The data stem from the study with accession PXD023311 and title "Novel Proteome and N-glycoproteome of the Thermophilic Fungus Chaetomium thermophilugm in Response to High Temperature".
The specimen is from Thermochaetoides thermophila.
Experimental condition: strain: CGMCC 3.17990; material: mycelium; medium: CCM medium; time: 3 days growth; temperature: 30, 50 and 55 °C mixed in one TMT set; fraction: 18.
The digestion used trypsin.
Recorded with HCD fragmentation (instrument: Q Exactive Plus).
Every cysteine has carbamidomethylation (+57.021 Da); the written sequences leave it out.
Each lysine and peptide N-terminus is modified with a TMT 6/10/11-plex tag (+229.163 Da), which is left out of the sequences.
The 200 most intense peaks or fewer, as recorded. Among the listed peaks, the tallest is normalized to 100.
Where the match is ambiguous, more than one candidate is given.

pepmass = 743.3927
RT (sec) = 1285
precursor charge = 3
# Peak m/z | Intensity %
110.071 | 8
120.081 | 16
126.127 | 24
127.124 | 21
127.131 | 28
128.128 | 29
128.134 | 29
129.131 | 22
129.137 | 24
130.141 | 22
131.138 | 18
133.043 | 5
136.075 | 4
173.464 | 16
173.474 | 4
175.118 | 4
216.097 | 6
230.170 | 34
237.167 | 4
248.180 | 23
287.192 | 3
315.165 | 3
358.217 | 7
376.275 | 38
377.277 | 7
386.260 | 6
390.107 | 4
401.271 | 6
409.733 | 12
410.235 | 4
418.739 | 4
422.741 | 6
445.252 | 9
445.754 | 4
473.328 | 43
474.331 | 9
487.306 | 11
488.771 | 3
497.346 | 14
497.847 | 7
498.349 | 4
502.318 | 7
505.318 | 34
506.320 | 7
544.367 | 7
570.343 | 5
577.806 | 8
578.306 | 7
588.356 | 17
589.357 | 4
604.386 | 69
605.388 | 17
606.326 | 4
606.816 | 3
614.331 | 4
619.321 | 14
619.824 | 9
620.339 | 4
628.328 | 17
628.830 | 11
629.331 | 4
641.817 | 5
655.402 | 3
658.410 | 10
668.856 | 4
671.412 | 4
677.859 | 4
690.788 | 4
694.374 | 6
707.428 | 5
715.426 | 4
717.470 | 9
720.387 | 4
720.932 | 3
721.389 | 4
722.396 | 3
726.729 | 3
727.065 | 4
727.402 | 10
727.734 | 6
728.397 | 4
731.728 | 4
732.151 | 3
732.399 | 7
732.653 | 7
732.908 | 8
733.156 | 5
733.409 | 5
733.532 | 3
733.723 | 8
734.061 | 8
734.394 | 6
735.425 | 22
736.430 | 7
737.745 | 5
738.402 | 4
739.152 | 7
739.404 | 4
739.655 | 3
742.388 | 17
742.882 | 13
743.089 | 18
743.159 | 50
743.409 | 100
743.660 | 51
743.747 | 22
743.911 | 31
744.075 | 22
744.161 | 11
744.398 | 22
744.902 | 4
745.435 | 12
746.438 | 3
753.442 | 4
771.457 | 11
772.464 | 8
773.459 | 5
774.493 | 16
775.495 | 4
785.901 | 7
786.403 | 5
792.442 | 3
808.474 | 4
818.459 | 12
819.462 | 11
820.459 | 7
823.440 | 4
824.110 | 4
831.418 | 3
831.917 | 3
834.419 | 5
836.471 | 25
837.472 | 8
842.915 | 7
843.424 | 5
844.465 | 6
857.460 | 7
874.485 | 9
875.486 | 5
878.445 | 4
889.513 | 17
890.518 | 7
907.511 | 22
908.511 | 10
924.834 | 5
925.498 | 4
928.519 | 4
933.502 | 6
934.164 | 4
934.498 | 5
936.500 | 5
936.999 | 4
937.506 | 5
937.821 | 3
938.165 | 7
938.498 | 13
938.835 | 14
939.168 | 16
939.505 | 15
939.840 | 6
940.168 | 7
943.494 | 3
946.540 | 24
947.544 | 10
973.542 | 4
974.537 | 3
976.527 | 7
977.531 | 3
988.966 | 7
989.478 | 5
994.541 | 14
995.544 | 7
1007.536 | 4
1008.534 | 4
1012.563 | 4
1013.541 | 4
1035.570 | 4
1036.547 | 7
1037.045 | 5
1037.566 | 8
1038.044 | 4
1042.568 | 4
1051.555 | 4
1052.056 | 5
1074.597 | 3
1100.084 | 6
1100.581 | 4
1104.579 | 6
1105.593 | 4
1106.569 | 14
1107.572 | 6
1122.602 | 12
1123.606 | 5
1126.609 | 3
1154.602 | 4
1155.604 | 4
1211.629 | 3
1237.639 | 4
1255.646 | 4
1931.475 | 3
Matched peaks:
mz,ion
376.275,y1 +K
505.318,y2 +E
604.386,y3 +V
717.470,y4 +I
774.493,y5 +G
889.513,y6 +N(+0.98)
946.540,y7 +G
1106.569,y8 +C
287.192,b1 +G
386.260,b2 +V
487.306,b3 +T
588.356,b4 +T
735.425,b5 +F
836.471,b6 +T
907.511,b7 +A
994.541,b8 +S
1122.602,b9 +Q
570.343,b4-H2O
818.459,b6-H2O
976.527,b8-H2O
1104.579,b9-H2O
707.428,a5
808.474,a6
216.097,SQ internal
390.107,CGN(+0.98)G internal
120.081,imm(F)
133.043,imm(C(cam))
230.170,intact tag
126.127,tag reporter
127.124,tag reporter
127.131,tag reporter
128.128,tag reporter
128.134,tag reporter
129.131,tag reporter
129.137,tag reporter
130.141,tag reporter
131.138,tag reporter
377.277,y1 isotope
506.320,y2 isotope
589.357,b4 isotope
605.388,y3 isotope
736.430,b5 isotope
775.495,y5 isotope
819.462,b6-H2O isotope
820.459,b6-H2O 2nd isotope
837.472,b6 isotope
890.518,y6 isotope
908.511,b7 isotope
947.544,y7 isotope
977.531,b8-H2O isotope
995.544,b8 isotope
1107.572,y8 isotope
1123.606,b9 isotope
Best candidate: GVTTFTASQCGN(+0.98)GIVEK (firm, 98%)
Calculated monoisotopic mass: 2227.1560 Da
Explained intensity: 40%
Backbone bonds with an ion: 16 of 16
Protein: Disintegrin and metalloproteinase domain-containing protein B (CTHT_0004400, G0RZW0)
Measured neutral mass: 2227.156 Da
Order not shown by the fragments: none